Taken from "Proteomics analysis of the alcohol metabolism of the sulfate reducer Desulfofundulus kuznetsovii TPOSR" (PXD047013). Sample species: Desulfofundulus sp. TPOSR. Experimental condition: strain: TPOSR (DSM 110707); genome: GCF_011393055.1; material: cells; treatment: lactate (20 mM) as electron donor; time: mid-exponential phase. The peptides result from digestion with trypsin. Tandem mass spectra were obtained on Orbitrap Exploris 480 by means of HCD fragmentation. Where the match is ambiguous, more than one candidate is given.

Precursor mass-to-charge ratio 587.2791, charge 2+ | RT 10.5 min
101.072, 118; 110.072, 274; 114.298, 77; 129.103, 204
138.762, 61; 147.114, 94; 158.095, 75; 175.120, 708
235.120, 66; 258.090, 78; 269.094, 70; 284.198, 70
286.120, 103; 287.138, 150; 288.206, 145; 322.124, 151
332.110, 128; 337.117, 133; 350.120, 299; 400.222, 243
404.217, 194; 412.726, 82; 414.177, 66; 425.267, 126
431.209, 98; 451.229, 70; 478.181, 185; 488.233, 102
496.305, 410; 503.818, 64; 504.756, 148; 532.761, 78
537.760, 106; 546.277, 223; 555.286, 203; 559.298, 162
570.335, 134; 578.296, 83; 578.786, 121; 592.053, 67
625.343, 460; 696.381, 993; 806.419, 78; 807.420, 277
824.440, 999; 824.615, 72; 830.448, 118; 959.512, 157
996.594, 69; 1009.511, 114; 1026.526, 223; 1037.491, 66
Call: M[+15.9949]W[+15.9949]QAEAHIR (high, 90%)
Mods: oxidation on M1 and oxidation on W2; Molecular formula: C50H76N16O15S; Share of listed intensity explained: 66%; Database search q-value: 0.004; Precursor neutral mass: 1172.544 Da
Ions assigned: immonium Q = 101.07, immonium H = 110.07, y_1-NH3 = 158.10, y_1 = 175.12, b_2-CH4SO = 286.12, y_2 = 288.21, a_2 = 322.12, b_2-H2O = 332.11, b_2 = 350.12, y_7-NH3(2+) = 404.22, y_7(2+) = 412.73, y_3 = 425.27, b_3 = 478.18, y_4 = 496.31, y_8-H2O(2+) = 504.76, parent-CH4SO(2+) = 555.29, y_5 = 625.34, y_6 = 696.38, y_7-NH3 = 807.42, y_7 = 824.44, y_8 = 1026.53